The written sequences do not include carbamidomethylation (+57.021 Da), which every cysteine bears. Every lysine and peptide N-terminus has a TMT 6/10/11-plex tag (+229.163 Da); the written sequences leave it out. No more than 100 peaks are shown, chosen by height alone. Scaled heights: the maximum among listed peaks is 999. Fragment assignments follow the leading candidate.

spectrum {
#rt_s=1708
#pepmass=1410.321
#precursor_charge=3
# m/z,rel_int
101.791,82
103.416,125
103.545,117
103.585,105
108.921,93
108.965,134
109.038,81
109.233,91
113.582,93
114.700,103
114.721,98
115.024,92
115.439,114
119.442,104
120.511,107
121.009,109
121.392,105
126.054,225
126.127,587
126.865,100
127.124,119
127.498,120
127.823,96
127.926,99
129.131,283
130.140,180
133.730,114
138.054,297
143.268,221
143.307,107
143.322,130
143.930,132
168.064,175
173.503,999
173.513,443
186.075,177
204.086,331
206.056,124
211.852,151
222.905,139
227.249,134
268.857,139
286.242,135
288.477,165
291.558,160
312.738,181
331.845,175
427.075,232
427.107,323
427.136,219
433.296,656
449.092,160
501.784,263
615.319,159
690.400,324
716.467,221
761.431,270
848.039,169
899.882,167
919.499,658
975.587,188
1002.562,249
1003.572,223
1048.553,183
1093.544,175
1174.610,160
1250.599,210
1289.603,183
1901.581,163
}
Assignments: 433.296: y2 +GK, 690.400: y4 +QE, 761.431: y5 +A, 919.499: y7 +GT, 1048.553: y8 +E, 1250.599: y10 +SD, 716.467: b2 +KE, 1002.562: b6, 501.784: b6^2+, 1289.603: b21^2+, 615.319: b9-18^2+, 126.127: tag reporter, 127.124: tag reporter, 129.131: tag reporter, 130.140: tag reporter, 1003.572: b6 M+1
Proposed peptide: KEGGGDSSASSPTEEEQEQGEIGACSDEGTAQEGK, fairly confident, 90%
Intensity explained: 35% | Cleavages seen: 9 of 34 | Source protein: MARCKS-related protein (MARCKSL1, P49006) | Location: 110-144 | Organism: Homo sapiens | Neutral mass: 4227.941 Da

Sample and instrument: The biological source of the sample is Homo sapiens. SDS lysis of frozen tumour tissue, pooling per subgroup, trypsin digestion, TMT 4-plex labelling, basic pH RP fractionation into 12 fractions, TiO2 phosphopeptide enrichment; nanoLC-MS/MS on Orbitrap Fusion/Velos, HCD, data-dependent. Experimental condition: material: pituitary tumour tissue; clinical group: non-functioning pituitary tumour; extract: TiO2 phosphopeptide enrichment; tmt channels: non-invasive/non-recurrent (126), invasive (127, 129), recurrent (130); fraction: bRPLC fraction 12. The sample was digested using trypsin. The technique used to fragment the peptides was HCD.